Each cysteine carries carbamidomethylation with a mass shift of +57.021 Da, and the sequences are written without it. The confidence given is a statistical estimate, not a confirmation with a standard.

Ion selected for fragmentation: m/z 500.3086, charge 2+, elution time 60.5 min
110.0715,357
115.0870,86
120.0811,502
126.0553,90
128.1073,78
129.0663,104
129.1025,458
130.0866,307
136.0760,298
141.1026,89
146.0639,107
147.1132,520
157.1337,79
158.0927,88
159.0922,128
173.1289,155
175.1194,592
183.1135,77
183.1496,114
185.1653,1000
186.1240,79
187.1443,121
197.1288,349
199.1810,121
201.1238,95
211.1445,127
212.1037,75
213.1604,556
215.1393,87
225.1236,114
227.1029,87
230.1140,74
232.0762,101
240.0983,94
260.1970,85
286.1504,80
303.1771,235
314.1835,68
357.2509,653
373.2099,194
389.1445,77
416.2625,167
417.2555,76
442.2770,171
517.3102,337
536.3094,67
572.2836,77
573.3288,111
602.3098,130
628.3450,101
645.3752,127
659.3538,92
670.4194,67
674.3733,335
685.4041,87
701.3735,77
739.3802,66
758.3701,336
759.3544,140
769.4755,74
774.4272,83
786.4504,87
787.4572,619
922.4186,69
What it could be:
#1 VIITSEPLK (0.99)
Molecular formula: C46H82N10O14 | Calculated mass: 998.6012 Da | Order taken from the database: V1-I2, S5-E6
Labelled peaks: [(147.1132, "y1"), (260.1970, "y2"), (357.2509, "y3"), (573.3288, "y5"), (674.3733, "y6"), (787.4572, "y7"), (213.1604, "b2"), (129.1025, "y1-H2O"), (130.0866, "y1-NH3"), (185.1653, "a2")]

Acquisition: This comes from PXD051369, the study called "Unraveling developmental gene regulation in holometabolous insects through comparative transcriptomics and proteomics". Species sampled: Bombyx mori. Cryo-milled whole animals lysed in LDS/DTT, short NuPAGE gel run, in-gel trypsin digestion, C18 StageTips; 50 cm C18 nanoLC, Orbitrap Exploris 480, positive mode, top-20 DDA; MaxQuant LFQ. Peptides were produced with trypsin as the protease. Spectra were recorded on Orbitrap Exploris 480 using HCD fragmentation.